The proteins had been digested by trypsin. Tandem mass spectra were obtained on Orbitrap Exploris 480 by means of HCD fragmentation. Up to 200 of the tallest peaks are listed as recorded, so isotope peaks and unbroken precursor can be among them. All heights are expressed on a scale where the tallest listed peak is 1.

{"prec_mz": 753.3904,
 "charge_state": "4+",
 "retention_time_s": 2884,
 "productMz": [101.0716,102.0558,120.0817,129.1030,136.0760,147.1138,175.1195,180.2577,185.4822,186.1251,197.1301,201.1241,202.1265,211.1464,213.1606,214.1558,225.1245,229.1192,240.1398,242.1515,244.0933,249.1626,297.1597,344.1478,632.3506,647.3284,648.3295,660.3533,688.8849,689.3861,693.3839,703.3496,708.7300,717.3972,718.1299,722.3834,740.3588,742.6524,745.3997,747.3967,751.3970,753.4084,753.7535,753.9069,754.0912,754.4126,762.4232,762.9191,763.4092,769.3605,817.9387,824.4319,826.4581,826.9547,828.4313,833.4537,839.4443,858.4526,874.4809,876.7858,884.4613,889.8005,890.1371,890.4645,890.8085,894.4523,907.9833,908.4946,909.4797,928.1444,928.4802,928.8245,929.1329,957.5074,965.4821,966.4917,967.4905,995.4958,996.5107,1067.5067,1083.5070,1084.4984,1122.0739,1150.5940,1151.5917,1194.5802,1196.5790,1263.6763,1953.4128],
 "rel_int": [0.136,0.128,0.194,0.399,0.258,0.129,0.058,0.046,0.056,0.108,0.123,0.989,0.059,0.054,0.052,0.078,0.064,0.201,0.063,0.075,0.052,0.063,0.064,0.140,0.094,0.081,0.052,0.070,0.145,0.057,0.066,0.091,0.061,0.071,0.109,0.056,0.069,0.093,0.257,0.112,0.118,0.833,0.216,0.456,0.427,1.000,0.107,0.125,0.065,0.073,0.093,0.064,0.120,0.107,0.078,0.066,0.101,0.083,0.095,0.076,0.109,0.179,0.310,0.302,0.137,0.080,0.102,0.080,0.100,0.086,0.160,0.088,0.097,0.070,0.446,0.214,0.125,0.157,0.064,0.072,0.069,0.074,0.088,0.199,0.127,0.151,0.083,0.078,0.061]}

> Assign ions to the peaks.
m/z 147.1138: y1
m/z 769.3605: y6
m/z 965.4821: y8
m/z 1150.5940: y10
m/z 1263.6763: y11
m/z 632.3506: y11++
m/z 688.8849: y12++
m/z 762.4232: y13++
m/z 826.4581: y14++
m/z 907.9833: y15++
m/z 1122.0739: y19++
m/z 889.8005: y23+++
m/z 928.1444: y24+++
m/z 229.1192: b2
m/z 344.1478: b3
m/z 839.4443: b8
m/z 1083.5070: b10
m/z 1196.5790: b11
m/z 129.1030: y1-H2O
m/z 817.9387: y14-NH3++
m/z 201.1241: a2
m/z 186.1251: int. GK
m/z 197.1301: int. PV
m/z 297.1597: int. PAQ
m/z 101.0716: Imm-Q
m/z 102.0558: Imm-E
m/z 120.0817: Imm-F
m/z 136.0760: Imm-Y
m/z 202.1265: a2 13C
m/z 689.3861: y12++ 13C
m/z 762.9191: y13++ 13C
m/z 826.9547: y14++ 13C
m/z 890.1371: y23+++ 13C
m/z 890.4645: y23+++ 13C2
m/z 928.4802: y24+++ 13C
m/z 966.4917: y8 13C
m/z 967.4905: y8 13C2
m/z 1151.5917: y10 13C

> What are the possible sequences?
DIDPAQKADEIYQFLLGKPVYEQMAK - near certain